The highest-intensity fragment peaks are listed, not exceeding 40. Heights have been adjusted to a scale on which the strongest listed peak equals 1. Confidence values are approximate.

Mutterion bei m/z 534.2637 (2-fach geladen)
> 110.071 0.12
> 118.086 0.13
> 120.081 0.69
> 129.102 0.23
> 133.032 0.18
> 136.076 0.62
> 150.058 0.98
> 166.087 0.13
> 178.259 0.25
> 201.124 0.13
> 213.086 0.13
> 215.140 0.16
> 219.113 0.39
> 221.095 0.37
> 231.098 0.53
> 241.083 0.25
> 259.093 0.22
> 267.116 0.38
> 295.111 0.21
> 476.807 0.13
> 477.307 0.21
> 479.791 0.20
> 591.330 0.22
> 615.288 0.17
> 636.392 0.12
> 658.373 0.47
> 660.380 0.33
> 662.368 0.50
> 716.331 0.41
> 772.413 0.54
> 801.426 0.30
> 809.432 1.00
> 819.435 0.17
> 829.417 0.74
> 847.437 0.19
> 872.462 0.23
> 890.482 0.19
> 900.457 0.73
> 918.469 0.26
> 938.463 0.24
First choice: EEFARTLAM, 99%
Calculated mass: 1066.5117 Da | Error: +1.0 ppm | Intensity explained: 59% | Bonds covered: 5 of 8 | Measured neutral mass: 1066.513 Da | Stretches of unproven order: R5-L7
Fragment matches:
- 120.081: immonium F
- 150.058: y1
- 215.140: internal TL
- 219.113: internal FA
- 221.095: y2
- 231.098: a2
- 241.083: b2-H2O
- 259.093: b2
- 591.330: y5
- 615.288: b5-H2O
- 662.368: y6
- 716.331: b6-H2O
- 809.432: y7
- 819.435: a7
- 829.417: b7-H2O
- 847.437: b7
- 900.457: b8-H2O
- 918.469: b8

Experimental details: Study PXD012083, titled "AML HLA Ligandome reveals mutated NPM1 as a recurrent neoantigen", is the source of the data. Taxon: Homo sapiens. Cell lysis, HLA class I capture with W6/32 or HLA-DR capture with L243 on Protein A Sepharose, acetic acid elution, MWCO filtration, C18 StageTip desalting; nanoLC-MS/MS on in-house C18 columns, Orbitrap Elite (patients) or Fusion Lumos (cell lines). Keep in mind that nobody digested this sample with a protease before measuring it. Fragmentation type: HCD.